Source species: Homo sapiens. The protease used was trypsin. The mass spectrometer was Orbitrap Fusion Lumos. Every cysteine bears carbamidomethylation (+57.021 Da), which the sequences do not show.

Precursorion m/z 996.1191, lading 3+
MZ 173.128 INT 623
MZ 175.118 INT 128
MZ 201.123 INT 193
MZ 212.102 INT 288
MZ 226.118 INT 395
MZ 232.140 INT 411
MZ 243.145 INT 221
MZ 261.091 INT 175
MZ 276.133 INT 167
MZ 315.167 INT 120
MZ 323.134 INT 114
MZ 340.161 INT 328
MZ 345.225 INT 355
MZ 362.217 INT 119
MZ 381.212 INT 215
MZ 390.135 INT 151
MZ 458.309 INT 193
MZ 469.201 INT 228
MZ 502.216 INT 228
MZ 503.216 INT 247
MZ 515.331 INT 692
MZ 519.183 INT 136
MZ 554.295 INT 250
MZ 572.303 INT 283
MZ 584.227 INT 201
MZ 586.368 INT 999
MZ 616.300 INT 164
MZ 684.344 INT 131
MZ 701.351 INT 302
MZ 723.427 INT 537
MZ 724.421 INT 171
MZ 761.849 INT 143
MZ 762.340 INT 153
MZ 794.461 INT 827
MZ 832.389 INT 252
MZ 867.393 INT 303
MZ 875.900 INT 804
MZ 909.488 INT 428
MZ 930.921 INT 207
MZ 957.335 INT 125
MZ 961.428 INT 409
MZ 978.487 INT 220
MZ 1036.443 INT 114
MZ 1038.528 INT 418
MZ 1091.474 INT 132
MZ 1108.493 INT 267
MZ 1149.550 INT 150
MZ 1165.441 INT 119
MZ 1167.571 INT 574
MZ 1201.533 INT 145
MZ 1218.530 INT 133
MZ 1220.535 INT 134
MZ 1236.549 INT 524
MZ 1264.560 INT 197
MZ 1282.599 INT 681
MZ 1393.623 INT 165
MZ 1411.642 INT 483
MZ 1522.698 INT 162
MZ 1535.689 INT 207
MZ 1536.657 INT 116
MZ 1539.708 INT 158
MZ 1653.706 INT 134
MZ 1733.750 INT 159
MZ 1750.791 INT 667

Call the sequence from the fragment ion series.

With a charge of 3+, the precursor at m/z 996.1191 amounts to 2985.335 Da as a neutral molecule.

With water plus a proton (19.018) as the starting point, the y ladder from the C-terminus reads:
y1 175.118: +156.100 = R
y2 232.140: +57.022 = G
y3 345.225: +113.085 = L/I
y4 458.309: +113.084 = L/I
y5 515.331: +57.022 = G
y6 586.368: +71.037 = A
y7 723.427: +137.059 = H
y8 794.461: +71.034 = A
y9 909.488: +115.027 = D
y10 1038.528: +129.040 = E
y11 1167.571: +129.043 = E
y12 1282.599: +115.028 = D
y13 1411.642: +129.043 = E
y14 1539.708: +128.066 = Q
y16 1750.791: +211.083 = perhaps N + P (order unknown)
Final y -> MH+: 1235.55 = a gap that this step does not resolve

b fragments, read from the N-terminus, starting with one proton (1.007):
b2 201.123: +200.116 = perhaps L/I + S, or T + V (order unknown)
b3 315.167: +114.044 = N
b5 572.303: +257.136 = perhaps A + W, or E + K, or R + T (order unknown)
b6 701.351: +129.048 = E
b7 832.389: +131.038 = M
b8 961.428: +129.039 = E
b9 1108.493: +147.065 = F
b10 1236.549: +128.056 = Q

Putting the steps together: <gap 200.116>N<gap 257.136>EMEFQ<gap 211.083>QEDEEDAHAGLLGR. This is not a full sequence. Mass does not tell L from I, so L stands for either.

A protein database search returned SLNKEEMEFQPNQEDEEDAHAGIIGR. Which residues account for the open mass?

200.116 = SL (calculated 200.116)
257.136 = KE (calculated 257.138)
211.083 = PN (calculated 211.096)
The whole peptide comes to 2985.341 Da, against 2985.335 measured.

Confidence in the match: secure, 99%
Matched peaks: [(175.118, "y(1)"), (232.140, "y(2)"), (345.225, "y(3)"), (458.309, "y(4)"), (515.331, "y(5)"), (586.368, "y(6)"), (723.427, "y(7)"), (362.217, "y(7)^2+"), (794.461, "y(8)"), (909.488, "y(9)"), (1038.528, "y(10)"), (1167.571, "y(11)"), (1282.599, "y(12)"), (1411.642, "y(13)"), (1539.708, "y(14)"), (1750.791, "y(16)"), (875.900, "y(16)^2+"), (1393.623, "y(24)^2+"), (201.123, "b(2)"), (315.167, "b(3)"), (572.303, "b(5)"), (701.351, "b(6)"), (832.389, "b(7)"), (961.428, "b(8)"), (1108.493, "b(9)"), (1236.549, "b(10)"), (1149.550, "y(11)-18"), (1522.698, "y(14)-17"), (761.849, "y(14)-17^2+"), (1733.750, "y(16)-17"), (867.393, "y(16)-17^2+"), (930.921, "y(17)-18^2+"), (554.295, "b(5)-18"), (1091.474, "b(9)-17"), (1218.530, "b(10)-18"), (173.128, "a(2)"), (212.102, "internal-PN"), (226.118, "internal-QP"), (243.145, "internal-NK"), (261.091, "internal-EM"), (276.133, "internal-FQ"), (340.161, "internal-QPN"), (390.135, "internal-EEM"), (469.201, "internal-PNQE"), (584.227, "internal-PNQED")]